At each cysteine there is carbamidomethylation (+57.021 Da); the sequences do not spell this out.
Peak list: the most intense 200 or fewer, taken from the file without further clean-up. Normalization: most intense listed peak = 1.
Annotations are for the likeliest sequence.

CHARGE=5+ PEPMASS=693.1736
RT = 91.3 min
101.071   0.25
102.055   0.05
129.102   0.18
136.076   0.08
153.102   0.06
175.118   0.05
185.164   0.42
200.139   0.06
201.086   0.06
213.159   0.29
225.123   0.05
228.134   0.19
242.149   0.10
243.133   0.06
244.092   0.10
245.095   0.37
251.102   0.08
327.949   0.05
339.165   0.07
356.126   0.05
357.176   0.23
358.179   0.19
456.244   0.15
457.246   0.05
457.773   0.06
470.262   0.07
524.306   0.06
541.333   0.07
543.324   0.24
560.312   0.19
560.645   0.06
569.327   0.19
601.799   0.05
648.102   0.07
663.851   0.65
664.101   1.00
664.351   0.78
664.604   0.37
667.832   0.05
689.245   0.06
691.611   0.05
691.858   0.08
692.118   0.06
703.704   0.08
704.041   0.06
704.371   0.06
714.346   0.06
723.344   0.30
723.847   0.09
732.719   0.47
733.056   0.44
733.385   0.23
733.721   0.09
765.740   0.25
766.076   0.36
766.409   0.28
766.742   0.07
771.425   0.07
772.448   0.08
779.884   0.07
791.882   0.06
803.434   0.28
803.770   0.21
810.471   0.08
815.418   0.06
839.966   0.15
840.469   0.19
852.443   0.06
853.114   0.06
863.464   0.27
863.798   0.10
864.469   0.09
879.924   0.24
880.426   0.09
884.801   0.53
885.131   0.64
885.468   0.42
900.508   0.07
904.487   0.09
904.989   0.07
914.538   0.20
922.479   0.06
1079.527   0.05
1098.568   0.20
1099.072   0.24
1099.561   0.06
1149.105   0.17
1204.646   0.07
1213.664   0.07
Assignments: 101.071 = Q immonium, 102.055 = E immonium, 175.118 = y1, 185.164 = a2, 213.159 = b2, 339.165 = internal LEN-H2O, 357.176 = internal LEN, 358.179 = internal PM[Oxidation]I, 456.244 = b4, 457.246 = internal PM[Oxidation]IV, 457.773 = y9 2+, 470.262 = internal LENI, 541.333 = a5, 543.324 = y5, 560.312 = y16 3+, 560.645 = y16 3+ M+1, 569.327 = b5, 703.704 = y20 3+, 704.041 = y20 3+ M+1, 704.371 = y20 3+ M+2, 732.719 = y21 3+, 733.056 = y21 3+ M+1, 733.385 = y21 3+ M+2, 733.721 = y21 3+ M+3, 765.740 = y22 3+, 766.076 = y22 3+ M+1, 766.409 = y22 3+ M+2, 766.742 = y22 3+ M+3, 771.425 = y15 2+, 803.434 = y23 3+, 803.770 = y23 3+ M+1, 810.471 = b7, 839.966 = y16 2+, 840.469 = y16 2+ M+1, 852.443 = y24 3+, 884.801 = y25 3+, 885.131 = y25 3+ M+1, 885.468 = y25 3+ M+2, 904.487 = y17 2+, 904.989 = y17 2+ M+1, 914.538 = y9, 1098.568 = y21 2+, 1099.072 = y21 2+ M+1, 1204.646 = y23 2+
Interpretation: VLENILQPM[Oxidation]IVSGMLEHETIQGVSGVKPTGLR - very likely
PTMs: oxidation on M9; Calculated monoisotopic mass: 3460.8422 Da; Error: -3.1 ppm; Backbone bonds with an ion: 15 of 31; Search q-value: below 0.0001; Protein's organism: Mus musculus; Neutral mass: 3460.832 Da

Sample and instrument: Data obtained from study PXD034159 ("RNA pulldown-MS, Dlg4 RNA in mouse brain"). Sample from Mus musculus. The sample: material: brain lysate; extract: RNA pulldown eluate (biotin elution). The digest was prepared with trypsin. MS/MS acquired on Q Exactive HF.